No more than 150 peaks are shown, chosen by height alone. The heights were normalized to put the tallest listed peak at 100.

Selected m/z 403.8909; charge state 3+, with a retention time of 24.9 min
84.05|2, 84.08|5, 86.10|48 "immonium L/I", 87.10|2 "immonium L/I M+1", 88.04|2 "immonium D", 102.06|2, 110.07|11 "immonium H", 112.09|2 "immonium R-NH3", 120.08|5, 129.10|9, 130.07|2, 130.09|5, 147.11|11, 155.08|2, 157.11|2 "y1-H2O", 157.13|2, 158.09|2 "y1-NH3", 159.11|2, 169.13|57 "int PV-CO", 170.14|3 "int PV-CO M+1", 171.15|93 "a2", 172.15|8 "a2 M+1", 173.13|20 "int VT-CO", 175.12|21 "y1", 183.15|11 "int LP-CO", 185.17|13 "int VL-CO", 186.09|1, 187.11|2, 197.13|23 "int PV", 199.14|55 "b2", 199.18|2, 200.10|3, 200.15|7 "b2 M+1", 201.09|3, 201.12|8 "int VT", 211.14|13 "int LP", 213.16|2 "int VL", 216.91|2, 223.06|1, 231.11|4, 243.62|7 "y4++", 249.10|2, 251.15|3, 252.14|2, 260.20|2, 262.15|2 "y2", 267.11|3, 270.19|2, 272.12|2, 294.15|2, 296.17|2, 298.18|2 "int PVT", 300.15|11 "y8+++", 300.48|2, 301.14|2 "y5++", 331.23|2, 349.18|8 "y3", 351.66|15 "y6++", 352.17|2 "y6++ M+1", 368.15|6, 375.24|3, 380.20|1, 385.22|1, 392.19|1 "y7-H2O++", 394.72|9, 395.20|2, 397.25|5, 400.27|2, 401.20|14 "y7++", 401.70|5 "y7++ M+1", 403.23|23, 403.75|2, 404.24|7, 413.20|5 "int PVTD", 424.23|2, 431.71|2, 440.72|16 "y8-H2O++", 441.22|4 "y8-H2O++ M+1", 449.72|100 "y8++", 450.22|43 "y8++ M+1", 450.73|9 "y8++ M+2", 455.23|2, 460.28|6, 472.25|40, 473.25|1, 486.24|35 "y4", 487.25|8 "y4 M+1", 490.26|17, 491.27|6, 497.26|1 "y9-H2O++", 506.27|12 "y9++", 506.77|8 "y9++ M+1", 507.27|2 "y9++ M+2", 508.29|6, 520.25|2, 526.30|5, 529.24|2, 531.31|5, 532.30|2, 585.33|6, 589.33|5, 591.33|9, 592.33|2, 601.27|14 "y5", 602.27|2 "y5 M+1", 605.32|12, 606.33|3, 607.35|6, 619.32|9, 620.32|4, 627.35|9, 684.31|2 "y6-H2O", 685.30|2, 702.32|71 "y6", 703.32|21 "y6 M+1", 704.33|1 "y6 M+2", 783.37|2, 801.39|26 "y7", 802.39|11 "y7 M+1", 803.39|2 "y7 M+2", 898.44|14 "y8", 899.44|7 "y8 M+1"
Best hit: VVLPVTDHSSR
Confidence: near certain, 99%
PTMs: none; Theoretical neutral mass: 1208.6513 Da; Precursor mass error: -0.4 ppm; Matched intensity: 74%; Bond coverage: 9 of 10; Protein's organism: Frankia alni; Order taken from the database: none
Apparently also in the isolation window: RISDLTEHLK (3+, m/z 404.56): y1 147.11, y2 260.20, b2 270.19, y3 397.25, b4 472.25, y4 526.30, b5 585.33, y5 627.35

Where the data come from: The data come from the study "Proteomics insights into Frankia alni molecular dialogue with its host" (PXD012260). Organism of origin: Frankia alni ACN14a. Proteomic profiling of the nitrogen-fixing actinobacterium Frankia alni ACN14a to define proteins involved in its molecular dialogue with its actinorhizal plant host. Experimental condition: strain: ACN14a. Peptides were produced with trypsin as the protease. Run on Q Exactive.